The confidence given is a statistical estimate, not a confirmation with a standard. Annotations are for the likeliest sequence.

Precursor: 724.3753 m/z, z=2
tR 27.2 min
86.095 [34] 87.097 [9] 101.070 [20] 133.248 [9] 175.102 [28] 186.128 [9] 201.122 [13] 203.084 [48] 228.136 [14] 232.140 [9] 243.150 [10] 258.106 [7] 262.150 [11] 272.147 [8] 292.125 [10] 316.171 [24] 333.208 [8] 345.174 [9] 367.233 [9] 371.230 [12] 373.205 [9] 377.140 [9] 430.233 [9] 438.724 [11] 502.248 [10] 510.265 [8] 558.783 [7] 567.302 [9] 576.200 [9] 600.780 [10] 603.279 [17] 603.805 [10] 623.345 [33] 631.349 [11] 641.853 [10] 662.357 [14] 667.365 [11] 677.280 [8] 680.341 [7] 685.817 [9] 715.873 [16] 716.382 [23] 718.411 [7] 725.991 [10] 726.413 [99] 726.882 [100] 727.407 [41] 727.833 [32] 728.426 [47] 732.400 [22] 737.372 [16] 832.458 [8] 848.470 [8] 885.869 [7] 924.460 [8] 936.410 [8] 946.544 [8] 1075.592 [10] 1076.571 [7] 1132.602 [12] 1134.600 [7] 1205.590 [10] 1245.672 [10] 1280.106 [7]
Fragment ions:
imm(L/I)	86.095
b(2)	203.084
y(2)	262.150
b(3)	316.171
internal TLTN	430.233
b(6)	603.279
y(12)^2+	623.345
y(6)	631.349
parent-17^2+	715.873
y(7)	732.400
y(9)	946.544
y(10)	1075.592
y(11)	1132.602
y(12)	1245.672
Leading candidate: MAIGETLTNLAASR
How sure: 0.45
Close rivals: MAIGETITNLAASR - 0.45; MAIGETLTNIAASR - 0.05
The sequence fits with Ile and with Leu.
Observed mass: 1446.736 Da

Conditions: Taxonomy: Pseudomonas putida KT2440. The sample: strain: KT2440; material: cell pellet; time: 10 hours. The protease here was trypsin. Instrument of acquisition: 6550 iFunnel Q-TOF LC/MS.